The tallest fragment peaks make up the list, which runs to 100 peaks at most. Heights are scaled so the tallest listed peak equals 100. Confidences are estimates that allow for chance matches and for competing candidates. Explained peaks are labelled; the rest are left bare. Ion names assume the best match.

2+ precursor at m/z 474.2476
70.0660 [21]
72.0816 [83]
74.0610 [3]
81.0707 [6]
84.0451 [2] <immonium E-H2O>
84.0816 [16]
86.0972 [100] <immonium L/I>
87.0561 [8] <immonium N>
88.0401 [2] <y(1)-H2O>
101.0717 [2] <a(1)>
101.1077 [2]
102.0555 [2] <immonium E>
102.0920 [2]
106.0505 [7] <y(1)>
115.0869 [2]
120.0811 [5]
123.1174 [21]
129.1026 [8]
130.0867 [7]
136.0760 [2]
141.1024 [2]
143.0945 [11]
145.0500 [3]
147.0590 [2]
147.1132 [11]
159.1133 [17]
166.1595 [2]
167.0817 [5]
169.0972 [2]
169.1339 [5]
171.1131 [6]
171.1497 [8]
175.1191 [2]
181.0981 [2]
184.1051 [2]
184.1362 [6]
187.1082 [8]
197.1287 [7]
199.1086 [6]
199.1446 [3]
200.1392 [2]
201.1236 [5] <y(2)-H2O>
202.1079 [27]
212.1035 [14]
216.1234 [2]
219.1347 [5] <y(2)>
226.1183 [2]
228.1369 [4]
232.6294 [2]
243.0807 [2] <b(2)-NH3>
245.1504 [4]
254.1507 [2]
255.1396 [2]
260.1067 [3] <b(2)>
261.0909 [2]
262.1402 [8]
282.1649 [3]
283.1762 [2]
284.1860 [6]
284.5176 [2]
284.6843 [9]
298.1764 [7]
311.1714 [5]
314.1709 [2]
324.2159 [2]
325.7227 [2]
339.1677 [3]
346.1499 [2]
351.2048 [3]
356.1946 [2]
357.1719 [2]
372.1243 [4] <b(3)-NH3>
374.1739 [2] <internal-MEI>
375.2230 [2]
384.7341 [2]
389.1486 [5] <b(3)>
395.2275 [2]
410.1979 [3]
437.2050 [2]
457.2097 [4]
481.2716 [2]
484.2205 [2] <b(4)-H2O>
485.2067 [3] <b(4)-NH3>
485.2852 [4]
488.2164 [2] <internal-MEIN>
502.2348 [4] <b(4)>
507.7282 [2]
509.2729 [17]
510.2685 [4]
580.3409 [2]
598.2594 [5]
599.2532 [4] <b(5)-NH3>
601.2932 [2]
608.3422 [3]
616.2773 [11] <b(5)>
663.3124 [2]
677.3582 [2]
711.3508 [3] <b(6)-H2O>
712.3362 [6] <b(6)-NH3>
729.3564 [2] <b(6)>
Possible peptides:
#1 QMEINLLS (prob. 0.99)
Modifications: none; Calculated mass: 946.4794 Da; Precursor error: +1.3 ppm; Intensity explained: 28%; Cleavages seen: 6 of 7; Species: Ectocarpus siliculosus; Order not shown by the fragments: Q1-M2

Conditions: The sample under study is from Ectocarpus siliculosus. The sample: strain: Ec32; material: histones from isolated nuclei; extract: acid-extracted histones, SDS-PAGE gel band, protease digest. Digestion of the proteins employed trypsin. Instrument and fragmentation method: Q Exactive HF-X, HCD.